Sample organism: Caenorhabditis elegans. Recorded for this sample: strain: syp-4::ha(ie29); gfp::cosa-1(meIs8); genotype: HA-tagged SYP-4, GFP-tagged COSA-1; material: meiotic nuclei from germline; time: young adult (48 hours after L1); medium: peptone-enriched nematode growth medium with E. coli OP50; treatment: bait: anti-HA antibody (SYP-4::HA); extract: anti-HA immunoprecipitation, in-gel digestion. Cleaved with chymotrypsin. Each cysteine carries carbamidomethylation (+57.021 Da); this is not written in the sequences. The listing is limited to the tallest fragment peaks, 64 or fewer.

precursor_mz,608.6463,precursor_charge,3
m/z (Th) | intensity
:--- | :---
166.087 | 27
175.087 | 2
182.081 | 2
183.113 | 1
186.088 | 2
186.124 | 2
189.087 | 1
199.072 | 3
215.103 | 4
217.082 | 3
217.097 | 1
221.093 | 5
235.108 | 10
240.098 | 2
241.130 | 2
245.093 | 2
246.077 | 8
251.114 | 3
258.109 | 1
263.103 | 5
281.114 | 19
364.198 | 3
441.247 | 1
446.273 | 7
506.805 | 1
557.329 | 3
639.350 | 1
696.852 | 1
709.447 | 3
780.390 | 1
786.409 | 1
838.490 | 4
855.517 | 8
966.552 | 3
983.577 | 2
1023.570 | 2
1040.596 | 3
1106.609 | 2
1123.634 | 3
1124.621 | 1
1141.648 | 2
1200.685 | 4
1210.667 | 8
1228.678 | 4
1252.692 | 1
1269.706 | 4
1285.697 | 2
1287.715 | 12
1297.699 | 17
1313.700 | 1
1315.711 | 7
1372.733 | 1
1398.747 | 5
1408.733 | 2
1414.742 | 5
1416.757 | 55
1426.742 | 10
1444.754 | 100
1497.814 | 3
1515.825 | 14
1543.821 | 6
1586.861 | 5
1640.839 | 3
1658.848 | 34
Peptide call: SKRRVVEQGTSSEVDF (firm, 99%)
Molecular formula: C76H126N24O28
Calculated mass: 1822.9173 Da
Share of listed intensity explained: 81%
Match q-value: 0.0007
Protein: Translocon-associated protein subunit alpha (trap-1, Q95XT5)
Species: Caenorhabditis elegans
Measured neutral mass: 1822.917 Da
Assignments: 166.087 (y1); 281.114 (y2); 855.517 (b7); 983.577 (b8); 1040.596 (b9); 1141.648 (b10); 1228.678 (b11); 1315.711 (b12); 1444.754 (b13); 1543.821 (b14); 1658.848 (b15); 263.103 (y2-H2O); 709.447 (b6-NH3); 838.490 (b7-NH3); 966.552 (b8-NH3); 1023.570 (b9-NH3); 1123.634 (b10-H2O); 1124.621 (b10-NH3); 1210.667 (b11-H2O); 1297.699 (b12-H2O); 1426.742 (b13-H2O); 1640.839 (b15-H2O); 1200.685 (a11); 1287.715 (a12); 1416.757 (a13); 1515.825 (a14); 186.088 (internal-QG); 189.087 (internal-TS); 199.072 (internal-SE-H2O); 215.103 (internal-VD); 217.082 (internal-SE); 240.098 (internal-EQ-H2O); 258.109 (internal-EQ)